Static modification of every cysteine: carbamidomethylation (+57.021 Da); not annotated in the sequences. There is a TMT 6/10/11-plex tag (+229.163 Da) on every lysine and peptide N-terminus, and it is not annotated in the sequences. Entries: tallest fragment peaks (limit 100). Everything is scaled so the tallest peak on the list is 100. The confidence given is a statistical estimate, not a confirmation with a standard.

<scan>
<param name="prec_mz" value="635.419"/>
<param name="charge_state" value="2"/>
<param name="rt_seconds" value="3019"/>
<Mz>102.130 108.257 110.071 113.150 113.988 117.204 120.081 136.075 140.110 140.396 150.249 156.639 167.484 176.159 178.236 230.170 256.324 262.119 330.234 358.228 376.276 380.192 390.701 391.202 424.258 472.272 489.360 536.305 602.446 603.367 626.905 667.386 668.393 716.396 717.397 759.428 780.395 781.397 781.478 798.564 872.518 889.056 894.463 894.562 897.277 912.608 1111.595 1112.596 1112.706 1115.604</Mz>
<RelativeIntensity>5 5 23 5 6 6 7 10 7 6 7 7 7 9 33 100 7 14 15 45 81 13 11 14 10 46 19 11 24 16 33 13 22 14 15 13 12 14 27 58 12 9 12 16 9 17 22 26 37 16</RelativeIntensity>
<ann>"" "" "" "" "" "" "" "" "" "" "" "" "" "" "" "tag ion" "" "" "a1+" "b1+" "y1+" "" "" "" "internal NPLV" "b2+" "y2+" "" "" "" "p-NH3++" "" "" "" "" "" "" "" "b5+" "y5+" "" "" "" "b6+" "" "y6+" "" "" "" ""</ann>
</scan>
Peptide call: QNPLVLK
Confidence in the match: about even, 55%
Could also be: QNPVLLK - less likely, 20%
Precursor neutral mass: 1268.823 Da

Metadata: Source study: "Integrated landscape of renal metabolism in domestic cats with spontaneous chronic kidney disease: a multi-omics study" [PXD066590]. Organism(s): Felis catus. Experimental condition: material: kidney medulla. Digestion of the proteins employed trypsin. Measured on Orbitrap Fusion Lumos.